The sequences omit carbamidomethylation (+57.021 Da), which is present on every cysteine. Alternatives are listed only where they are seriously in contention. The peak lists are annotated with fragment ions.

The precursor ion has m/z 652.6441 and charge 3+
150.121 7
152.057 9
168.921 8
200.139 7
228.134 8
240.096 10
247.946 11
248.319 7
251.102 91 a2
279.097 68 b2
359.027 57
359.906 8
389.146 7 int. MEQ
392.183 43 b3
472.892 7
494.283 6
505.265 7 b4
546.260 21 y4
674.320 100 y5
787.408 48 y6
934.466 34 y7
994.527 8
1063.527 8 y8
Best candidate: DYLLMEQEFIQNQER, 99%
Chemical formula: C85H130N22O29S
Mass error: +0.5 ppm
Matched intensity: 74%
Bond coverage: 8 of 14
Order taken from the database: D1-Y2, M5-Q7, N12-R15

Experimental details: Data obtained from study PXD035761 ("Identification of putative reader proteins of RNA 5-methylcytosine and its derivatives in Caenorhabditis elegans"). Organism of origin: Caenorhabditis elegans. Experimental condition: material: whole worm lysate, RNA bait pulldown; time: gravid adult; medium: NGM plates with E. coli HB101. Digestion was done with trypsin. Acquisition instrument: Q Exactive. Fragment m/z values are singly charged equivalents where a charge could be assigned, and as recorded otherwise.